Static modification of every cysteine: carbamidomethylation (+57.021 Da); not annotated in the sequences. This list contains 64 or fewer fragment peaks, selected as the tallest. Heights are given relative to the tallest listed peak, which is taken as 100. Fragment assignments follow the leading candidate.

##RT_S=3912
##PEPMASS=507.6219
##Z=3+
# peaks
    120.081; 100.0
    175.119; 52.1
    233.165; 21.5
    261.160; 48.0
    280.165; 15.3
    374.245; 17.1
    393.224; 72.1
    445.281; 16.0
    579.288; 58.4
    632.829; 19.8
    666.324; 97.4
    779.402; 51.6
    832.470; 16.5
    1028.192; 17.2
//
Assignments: 120.081 is F immonium, 175.119 is y1, 233.165 is a2, 261.160 is b2, 374.245 is b3, 393.224 is y3, 445.281 is b4, 579.288 is y5, 666.324 is y6, 779.402 is y7
First choice: FLIAPSILSADFAR
Probability: 99%
Calculated monoisotopic mass: 1519.8399 Da
Error: +2.6 ppm
Neutral mass: 1519.844 Da
Order not fixed by the main ion series: F1-L2, P5-I7, A10-D11, F12-A13

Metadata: The peptides come from proteins digested with trypsin. Tandem mass spectra were obtained on Q Exactive HF by means of HCD fragmentation.